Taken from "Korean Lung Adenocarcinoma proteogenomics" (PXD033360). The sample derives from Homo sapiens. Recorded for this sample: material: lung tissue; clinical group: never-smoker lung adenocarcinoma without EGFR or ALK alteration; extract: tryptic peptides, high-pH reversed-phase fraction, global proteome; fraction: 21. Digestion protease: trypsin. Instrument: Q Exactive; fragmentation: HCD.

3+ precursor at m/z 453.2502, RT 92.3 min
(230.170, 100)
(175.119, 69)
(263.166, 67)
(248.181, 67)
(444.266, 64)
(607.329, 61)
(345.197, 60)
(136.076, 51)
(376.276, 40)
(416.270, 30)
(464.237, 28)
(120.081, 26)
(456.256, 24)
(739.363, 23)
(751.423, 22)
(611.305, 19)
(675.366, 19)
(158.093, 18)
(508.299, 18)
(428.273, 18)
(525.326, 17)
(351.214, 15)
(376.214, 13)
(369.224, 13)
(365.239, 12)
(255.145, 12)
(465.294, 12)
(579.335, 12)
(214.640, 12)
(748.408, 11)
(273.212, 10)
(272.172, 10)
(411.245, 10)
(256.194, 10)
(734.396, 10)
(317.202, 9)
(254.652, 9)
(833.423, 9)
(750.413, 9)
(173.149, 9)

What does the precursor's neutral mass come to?
1356.729 Da. Working: subtract the proton mass 1.00728 from the m/z, then multiply by 3.

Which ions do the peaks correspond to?
136.076 imm. Y, 158.093 y1-NH3, 175.119 y1, 214.640 y3^2+, 230.170 whole tag, 254.652 y4-NH3^2+, 263.166 y4^2+, 317.202 a1, 345.197 b1, 351.214 internal PPR, 376.214 y6^2+, 411.245 y3-NH3, 416.270 a2, 428.273 y3, 444.266 b2, 508.299 y4-NH3, 525.326 y4, 579.335 a3, 607.329 b3, 734.396 y6-NH3, 751.423 y6, 833.423 b5

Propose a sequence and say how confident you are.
{"(+229.16)-DVYPEPPRR": "99%"}